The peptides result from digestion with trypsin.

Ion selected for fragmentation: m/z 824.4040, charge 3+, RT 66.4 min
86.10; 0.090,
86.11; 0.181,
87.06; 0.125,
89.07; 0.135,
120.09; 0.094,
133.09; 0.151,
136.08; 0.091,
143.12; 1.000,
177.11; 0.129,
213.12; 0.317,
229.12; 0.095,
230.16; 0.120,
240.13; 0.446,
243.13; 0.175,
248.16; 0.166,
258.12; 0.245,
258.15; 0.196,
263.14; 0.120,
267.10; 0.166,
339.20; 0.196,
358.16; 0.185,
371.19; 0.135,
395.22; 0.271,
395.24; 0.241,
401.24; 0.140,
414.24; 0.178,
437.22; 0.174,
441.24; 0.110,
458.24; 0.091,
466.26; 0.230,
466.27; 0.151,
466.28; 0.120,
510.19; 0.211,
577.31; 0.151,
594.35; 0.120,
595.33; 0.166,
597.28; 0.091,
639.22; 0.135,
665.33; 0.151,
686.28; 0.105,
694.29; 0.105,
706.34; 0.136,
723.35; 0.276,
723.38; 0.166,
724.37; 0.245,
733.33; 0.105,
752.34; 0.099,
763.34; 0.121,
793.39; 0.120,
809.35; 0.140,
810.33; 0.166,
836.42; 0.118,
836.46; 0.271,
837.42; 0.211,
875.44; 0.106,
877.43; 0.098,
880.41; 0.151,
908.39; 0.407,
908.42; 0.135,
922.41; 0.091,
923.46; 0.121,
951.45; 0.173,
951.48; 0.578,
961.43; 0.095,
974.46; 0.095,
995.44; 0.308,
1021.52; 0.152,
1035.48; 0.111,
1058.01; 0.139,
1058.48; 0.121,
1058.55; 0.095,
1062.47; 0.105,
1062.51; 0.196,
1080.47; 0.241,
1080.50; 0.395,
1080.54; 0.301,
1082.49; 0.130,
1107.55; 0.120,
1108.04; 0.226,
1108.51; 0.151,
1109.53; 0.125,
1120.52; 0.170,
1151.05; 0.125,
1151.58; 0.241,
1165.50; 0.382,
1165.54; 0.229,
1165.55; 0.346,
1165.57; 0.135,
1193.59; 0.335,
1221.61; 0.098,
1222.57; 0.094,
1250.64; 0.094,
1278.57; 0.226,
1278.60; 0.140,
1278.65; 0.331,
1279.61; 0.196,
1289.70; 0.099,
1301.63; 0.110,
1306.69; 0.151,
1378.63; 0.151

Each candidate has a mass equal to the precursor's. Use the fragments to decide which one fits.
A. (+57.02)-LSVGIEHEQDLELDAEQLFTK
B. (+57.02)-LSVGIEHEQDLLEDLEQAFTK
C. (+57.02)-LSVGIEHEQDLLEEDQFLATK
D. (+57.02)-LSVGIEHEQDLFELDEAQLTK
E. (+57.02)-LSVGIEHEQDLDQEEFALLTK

B, i.e. (+57.02)-LSVGIEHEQDLLEDLEQAFTK.

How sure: probable, 90%
Peaks accounted for:
* 248.16 = y2
* 395.22 = y3
* 466.27 = y4
* 723.38 = y6
* 836.46 = y7
* 951.48 = y8
* 1080.50 = y9
* 1193.59 = y10
* 1306.69 = y11
* 1058.01 = y18++
* 1107.55 = y19++
* 1151.05 = y20++
* 414.24 = b4
* 1165.55 = b10
* 1278.65 = b11
* 706.34 = y6-NH3
* 1062.51 = y9-H2O
* 240.13 = b2-H2O
* 339.20 = b3-H2O
* 143.12 = a1
* 1250.64 = a11
* 358.16 = int LED
* 371.19 = int LEQ
* 437.22 = int GIEH
* 510.19 = int HEQD
* 86.10 = Imm-L/I